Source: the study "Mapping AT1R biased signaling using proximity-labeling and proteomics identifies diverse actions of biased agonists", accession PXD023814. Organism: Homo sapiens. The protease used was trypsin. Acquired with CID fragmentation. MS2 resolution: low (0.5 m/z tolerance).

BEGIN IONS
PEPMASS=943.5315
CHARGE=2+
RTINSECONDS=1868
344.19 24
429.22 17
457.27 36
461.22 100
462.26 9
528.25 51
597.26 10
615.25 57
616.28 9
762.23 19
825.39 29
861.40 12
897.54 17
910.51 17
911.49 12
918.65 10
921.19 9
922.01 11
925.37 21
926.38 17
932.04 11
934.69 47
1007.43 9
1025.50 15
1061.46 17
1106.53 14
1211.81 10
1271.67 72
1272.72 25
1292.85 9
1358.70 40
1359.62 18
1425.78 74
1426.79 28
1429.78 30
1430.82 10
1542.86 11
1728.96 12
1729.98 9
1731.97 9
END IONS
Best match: (tmt)-NLASPLLSVSVDGTQR
Est. probability: 99%
Modifications: a TMT 6/10/11-plex tag on the N-terminus
Molecular formula: C78[13C]4H141N22[15N]O27
Calculated monoisotopic mass: 1885.0472 Da
Precursor mass error: +0.7 ppm
Explained intensity: 82%
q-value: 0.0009
Protein match: Propionyl-CoA carboxylase alpha chain, mitochondrial (PCCA, P05165)
Species: Homo sapiens
Observed mass: 1885.048 Da
Peptide ends: one end was not made by the enzyme
Residues whose order the peaks leave open: P5-L6, L7-S8, V11-D12, G13-R16
Labelled peaks: 461.22 y(4); 1425.78 b(12); 1271.67 y(12); 615.25 b(4); 528.25 b(3); 934.69 p-H2O++; 1358.70 y(13); 457.27 b(2); 1429.78 y(14); 825.39 b(6); 1426.79 b(12) M+1; 1272.72 y(12) M+1; 344.19 b(1); 762.23 y(7); 1359.62 y(13) M+1; 429.22 a(2); 1061.46 y(10); 910.51 a(7); 1025.50 b(8); 861.40 y(8); 1542.86 y(15); 597.26 b(4)-H2O; 1211.81 b(10); 1430.82 y(14) M+1; 616.28 b(4) M+1; 462.26 y(4) M+1